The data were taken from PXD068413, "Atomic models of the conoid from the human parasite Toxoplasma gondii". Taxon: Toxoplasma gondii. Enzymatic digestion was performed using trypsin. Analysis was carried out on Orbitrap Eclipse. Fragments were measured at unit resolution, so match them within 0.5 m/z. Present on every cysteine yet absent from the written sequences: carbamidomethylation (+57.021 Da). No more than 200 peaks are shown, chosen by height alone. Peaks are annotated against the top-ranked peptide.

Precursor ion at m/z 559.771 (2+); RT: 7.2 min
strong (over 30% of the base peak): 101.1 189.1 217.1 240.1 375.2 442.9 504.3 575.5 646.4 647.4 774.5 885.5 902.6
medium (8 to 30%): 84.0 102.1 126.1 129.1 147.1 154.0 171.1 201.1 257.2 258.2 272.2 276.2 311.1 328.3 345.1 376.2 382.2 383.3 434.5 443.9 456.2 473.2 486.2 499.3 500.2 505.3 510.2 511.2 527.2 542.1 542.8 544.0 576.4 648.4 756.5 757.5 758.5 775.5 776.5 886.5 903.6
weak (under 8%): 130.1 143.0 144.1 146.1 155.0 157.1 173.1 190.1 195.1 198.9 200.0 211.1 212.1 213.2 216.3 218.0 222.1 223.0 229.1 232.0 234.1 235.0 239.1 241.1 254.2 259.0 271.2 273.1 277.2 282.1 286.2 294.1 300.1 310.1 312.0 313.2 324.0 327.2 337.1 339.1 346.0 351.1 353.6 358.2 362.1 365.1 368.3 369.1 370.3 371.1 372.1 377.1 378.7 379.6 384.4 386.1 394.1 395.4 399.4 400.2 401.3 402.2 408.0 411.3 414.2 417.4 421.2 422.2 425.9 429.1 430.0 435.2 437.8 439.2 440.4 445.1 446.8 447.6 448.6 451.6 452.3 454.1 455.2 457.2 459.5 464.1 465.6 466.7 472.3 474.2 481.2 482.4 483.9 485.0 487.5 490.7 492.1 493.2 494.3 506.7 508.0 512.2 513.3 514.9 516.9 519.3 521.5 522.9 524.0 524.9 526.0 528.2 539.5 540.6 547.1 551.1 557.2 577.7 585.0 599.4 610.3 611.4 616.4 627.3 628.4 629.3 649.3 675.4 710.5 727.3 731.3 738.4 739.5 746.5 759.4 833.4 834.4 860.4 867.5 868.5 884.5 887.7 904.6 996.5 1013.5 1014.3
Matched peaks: 147.1 (y(1)); 276.2 (y(2)); 375.2 (y(3)); 504.3 (y(4)); 575.5 (y(5)); 646.4 (y(6)); 774.5 (y(7)); 902.6 (y(8)); 217.1 (b(2)); 345.1 (b(3)); 473.2 (b(4)); 129.1 (y(1)-18); 258.2 (y(2)-18); 628.4 (y(6)-18); 884.5 (y(8)-18); 327.2 (b(3)-18); 455.2 (b(4)-18); 456.2 (b(4)-17); 527.2 (b(5)-17); 727.3 (b(7)-17); 189.1 (a(2)); 376.2 (y(3) iso1); 457.2 (b(4)-17 iso1); 474.2 (b(4) iso1); 505.3 (y(4) iso1); 528.2 (b(5)-17 iso1); 576.4 (y(5) iso1); 775.5 (y(7) iso1); 903.6 (y(8) iso1)
Assignment: SEQQAAEVEK [very strong, 99%]
PTMs: none
Formula: C45H75N13O20
Monoisotopic mass: 1117.5251 Da
Matched intensity: 37%
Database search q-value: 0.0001
Organism: Toxoplasma gondii
Order not fixed by the main ion series: S1-E2